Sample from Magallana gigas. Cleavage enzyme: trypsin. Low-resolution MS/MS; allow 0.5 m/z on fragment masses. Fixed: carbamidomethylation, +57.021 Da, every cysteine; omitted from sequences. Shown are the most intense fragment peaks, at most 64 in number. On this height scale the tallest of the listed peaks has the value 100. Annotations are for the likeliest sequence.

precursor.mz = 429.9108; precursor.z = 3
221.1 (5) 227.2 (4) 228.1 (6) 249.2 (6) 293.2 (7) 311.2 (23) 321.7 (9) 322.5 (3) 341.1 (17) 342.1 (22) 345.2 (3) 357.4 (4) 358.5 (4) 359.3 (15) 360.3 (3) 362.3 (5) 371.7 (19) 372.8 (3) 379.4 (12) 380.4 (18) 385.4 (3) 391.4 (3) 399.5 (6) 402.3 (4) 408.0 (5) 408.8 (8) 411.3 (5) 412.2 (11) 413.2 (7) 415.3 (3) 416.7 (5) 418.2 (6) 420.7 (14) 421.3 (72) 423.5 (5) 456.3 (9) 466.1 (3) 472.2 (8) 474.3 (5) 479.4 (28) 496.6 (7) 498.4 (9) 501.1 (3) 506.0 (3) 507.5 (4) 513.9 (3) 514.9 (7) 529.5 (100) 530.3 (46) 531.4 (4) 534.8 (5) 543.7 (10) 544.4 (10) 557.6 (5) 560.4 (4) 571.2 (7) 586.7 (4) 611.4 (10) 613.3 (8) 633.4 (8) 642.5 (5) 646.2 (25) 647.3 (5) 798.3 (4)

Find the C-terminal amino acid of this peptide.
K, that is, lysine.

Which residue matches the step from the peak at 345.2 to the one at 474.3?
Gap 129.1: glutamate (E), residue mass 129.0.

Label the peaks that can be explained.
359.3,y3 +VLK
529.5,y5 +GL
642.5,y6 +L
321.7,y6^2
379.4,y7^2 +D
345.2,b4
474.3,b5 +E
646.2,b7 +GD
380.4,b8^2 +L
456.3,b10-H2O^2 or b5-H2O
472.2,y9^2 or y4
360.3,y3 M+1
647.3,b7 M+1

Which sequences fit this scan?
SSAVEGDLGLVLK
Confidence: 99%